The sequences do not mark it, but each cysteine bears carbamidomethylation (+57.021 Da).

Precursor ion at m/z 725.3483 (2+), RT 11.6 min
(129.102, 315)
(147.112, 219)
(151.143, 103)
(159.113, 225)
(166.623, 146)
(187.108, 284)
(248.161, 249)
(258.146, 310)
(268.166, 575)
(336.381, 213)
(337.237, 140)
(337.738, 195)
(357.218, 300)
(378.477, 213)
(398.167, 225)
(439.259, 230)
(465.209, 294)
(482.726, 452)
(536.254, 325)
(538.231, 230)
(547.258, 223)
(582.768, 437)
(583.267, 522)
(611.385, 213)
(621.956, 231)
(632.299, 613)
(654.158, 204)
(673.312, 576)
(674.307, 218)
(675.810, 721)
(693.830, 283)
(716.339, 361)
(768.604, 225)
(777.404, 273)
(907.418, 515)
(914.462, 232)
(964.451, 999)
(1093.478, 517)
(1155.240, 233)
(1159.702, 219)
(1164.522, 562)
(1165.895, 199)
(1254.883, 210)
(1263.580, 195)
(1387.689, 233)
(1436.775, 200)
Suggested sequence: VSVAEGPHHAGCTK
Estimated confidence: 0.99
Mods: only the fixed ones
Formula: C60H96N20O20S
Mass error: -0.7 ppm
Neutral mass: 1448.682 Da
Order not shown by the fragments: P7-H8, G11-C12
Peak assignments:
964.451: y_9
675.810: y_13++
632.299: y_12++
673.312: y_6
268.166: b_3-H2O
1164.522: y_11
583.267: y_11++ isotope
1093.478: y_10
907.418: y_8
482.726: y_9++
582.768: y_11++
716.339: prec-H2O++
536.254: y_5
129.102: y_1-H2O
258.146: int SVA
357.218: b_4
465.209: y_4
187.108: b_2
777.404: b_8
248.161: y_2
914.462: b_9
538.231: y_10-H2O++
159.113: a_2
147.112: y_1
1263.580: y_12

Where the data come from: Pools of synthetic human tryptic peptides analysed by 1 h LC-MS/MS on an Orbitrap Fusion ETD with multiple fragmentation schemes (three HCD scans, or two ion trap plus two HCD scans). The sample: run type: standard. Fragmented using HCD. Material: synthetic peptides.